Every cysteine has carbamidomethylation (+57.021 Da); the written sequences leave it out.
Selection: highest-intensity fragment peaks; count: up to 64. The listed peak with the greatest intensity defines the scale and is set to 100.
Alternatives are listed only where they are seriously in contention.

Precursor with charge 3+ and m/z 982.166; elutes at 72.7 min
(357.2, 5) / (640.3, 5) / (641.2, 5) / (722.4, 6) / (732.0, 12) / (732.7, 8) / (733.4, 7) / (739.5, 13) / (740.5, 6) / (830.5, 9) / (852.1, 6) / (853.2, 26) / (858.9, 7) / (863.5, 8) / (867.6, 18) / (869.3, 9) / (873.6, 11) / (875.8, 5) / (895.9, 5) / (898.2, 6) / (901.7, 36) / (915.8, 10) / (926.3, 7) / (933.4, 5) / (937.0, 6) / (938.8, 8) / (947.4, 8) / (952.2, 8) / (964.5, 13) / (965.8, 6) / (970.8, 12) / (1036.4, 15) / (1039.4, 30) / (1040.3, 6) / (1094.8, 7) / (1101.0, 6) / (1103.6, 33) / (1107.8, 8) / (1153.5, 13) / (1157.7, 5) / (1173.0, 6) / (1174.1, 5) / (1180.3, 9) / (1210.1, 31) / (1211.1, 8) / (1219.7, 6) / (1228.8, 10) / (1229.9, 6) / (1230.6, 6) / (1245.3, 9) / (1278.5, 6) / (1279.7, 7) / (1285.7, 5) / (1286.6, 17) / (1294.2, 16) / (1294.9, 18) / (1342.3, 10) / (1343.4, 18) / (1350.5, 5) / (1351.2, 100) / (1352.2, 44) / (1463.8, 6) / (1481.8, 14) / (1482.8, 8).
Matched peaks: 873.6 is y7, 1039.4 is y17++, 1103.6 is y18++, 1153.5 is y19++, 1210.1 is y20++, 853.2 is y21+++, 640.3 is b5, 739.5 is b6, 867.6 is b7, 964.5 is b8, 1481.8 is b12, 915.8 is b15++, 1036.4 is b17++, 1245.3 is b20++, 830.5 is b20+++, 1294.9 is b21++, 1351.2 is b22++, 722.4 is b6-NH3, 1107.8 is b18-H2O++, 1285.7 is b21-H2O++, 1342.3 is b22-H2O++, 740.5 is b6 M+1, 1482.8 is b12 M+1
Likeliest peptide: LQFHNVKPECLDAYN[+0.9840]KICQEVLPK, probability 0.65

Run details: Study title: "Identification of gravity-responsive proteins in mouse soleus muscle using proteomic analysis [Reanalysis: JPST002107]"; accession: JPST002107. Sample species: Mus musculus. Protease for the digest: trypsin. The peptide ions were fragmented by CID; the mass spectrometer was LTQ Orbitrap Elite. The fragment scans are low resolution (about ±0.5 m/z).